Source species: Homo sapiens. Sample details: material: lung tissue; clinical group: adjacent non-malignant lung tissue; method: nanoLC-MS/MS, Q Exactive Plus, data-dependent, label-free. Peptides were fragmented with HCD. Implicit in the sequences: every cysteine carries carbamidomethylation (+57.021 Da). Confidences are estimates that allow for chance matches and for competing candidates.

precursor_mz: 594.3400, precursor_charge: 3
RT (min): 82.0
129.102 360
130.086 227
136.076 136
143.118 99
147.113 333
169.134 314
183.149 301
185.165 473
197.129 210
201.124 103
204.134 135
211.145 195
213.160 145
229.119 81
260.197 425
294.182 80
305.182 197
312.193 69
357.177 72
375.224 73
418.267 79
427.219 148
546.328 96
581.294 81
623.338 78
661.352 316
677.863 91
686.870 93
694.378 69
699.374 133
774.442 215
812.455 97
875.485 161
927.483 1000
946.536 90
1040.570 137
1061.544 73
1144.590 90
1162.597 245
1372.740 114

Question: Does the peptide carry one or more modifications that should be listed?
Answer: The answer is yes: deamidation on N8.

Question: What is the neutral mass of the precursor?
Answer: 1779.998 Da, where the mass equals 3 times (m/z − 1.00728).

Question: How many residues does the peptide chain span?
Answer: 17 residues long.

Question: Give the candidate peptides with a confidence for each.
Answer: LVPVPITN(deam)ATLDQITGK
ID confidence: very high, 99%
Competing matches: none

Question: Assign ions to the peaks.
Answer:
147.113  y1
204.134  y2
305.182  y3
418.267  y4
546.328  y5
661.352  y6
774.442  y7
875.485  y8
1061.544  y10
1162.597  y11
1372.740  y13
686.870  y13 2+
213.160  b2
129.102  y1-H2O
130.086  y1-NH3
201.124  y4-NH3 2+
1144.590  y11-H2O
677.863  y13-H2O 2+
185.165  a2
169.134  internal VP-CO
183.149  internal PI-CO
197.129  internal VP
211.145  internal PI
229.119  internal LD
294.182  internal PVP
312.193  internal PIT
357.177  internal LDQ
427.219  internal PITN(deam)
623.338  internal PVPITN(deam)

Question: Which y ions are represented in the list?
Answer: y1, y2, y3, y4, y5, y6, y7, y8, y10, y11 and y13.

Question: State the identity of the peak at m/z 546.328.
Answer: That's y5 at m/z 546.328, in other words the last 5 residues (QITGK), charge 1+.

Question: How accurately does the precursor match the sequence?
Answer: The m/z calculates to 594.3400, so the error is 0.0 ppm.